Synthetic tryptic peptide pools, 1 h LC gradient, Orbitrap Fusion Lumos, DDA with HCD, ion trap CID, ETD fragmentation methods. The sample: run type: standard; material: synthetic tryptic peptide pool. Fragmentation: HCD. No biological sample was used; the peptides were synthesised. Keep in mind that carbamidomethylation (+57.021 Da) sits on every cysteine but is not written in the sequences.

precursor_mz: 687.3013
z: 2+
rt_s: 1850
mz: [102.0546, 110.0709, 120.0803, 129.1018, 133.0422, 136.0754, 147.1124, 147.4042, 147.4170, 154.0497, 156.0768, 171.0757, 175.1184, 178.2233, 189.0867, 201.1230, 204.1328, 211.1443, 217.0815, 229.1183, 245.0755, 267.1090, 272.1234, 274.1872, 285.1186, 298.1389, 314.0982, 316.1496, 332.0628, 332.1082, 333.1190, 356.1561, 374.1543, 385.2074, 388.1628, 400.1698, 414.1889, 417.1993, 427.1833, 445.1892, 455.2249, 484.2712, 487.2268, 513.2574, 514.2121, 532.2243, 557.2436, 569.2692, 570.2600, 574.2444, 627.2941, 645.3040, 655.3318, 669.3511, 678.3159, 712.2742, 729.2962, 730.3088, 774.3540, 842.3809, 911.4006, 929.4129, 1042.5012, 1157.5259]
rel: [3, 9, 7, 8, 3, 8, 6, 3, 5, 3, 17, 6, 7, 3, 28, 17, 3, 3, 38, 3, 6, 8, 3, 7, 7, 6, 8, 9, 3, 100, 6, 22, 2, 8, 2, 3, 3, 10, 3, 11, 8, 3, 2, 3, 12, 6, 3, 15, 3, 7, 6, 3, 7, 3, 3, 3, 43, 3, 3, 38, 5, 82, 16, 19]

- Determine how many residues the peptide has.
  12 residues.

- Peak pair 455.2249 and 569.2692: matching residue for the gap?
  Observed 114.0443, residue mass 114.0429, matched to asparagine (N).

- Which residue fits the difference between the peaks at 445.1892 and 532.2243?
  gap=87.0351; residue=serine (S); residue mass=87.0320

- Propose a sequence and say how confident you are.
  SEDLSLCNVAEH [secure, 99%]

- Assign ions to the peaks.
  Imm-E (102.0546), Imm-H (110.0709), Imm-C(cam) (133.0422), y1+ (156.0768), a2+ (189.0867), int LS (201.1230), b2+ (217.0815), int DL (229.1183), int ED (245.0755), y2-H2O+ (267.1090), y2+ (285.1186), int DLS-H2O (298.1389), b3-H2O+ (314.0982), int DLS (316.1496), b3+ (332.1082), y3+ (356.1561), int CNV (374.1543), int LCN (388.1628), a4+ (417.1993), b4-H2O+ (427.1833), b4+ (445.1892), y4+ (455.2249), int LCNV (487.2268), b5-H2O+ (514.2121), b5+ (532.2243), y5+ (569.2692), y10-H2O++ (570.2600), b6-H2O+ (627.2941), b6+ (645.3040), y6-NH3+ (712.2742), y6+ (729.2962), y6+ isotope (730.3088), y7+ (842.3809), y8-H2O+ (911.4006), y8+ (929.4129), y9+ (1042.5012), y10+ (1157.5259)

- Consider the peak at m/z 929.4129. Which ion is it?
  That's y8+ at m/z 929.4129, in other words the last 8 residues (SLCNVAEH), charge 1+.

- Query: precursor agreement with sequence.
  Theoretical m/z 687.3037; mass error -3.5 ppm.

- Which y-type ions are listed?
  y1, y2, y3, y4, y5, y6, y7, y8, y9 and y10.

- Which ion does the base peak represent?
  That's b3+ at m/z 332.1082, in other words the first 3 residues (SED), charge 1+.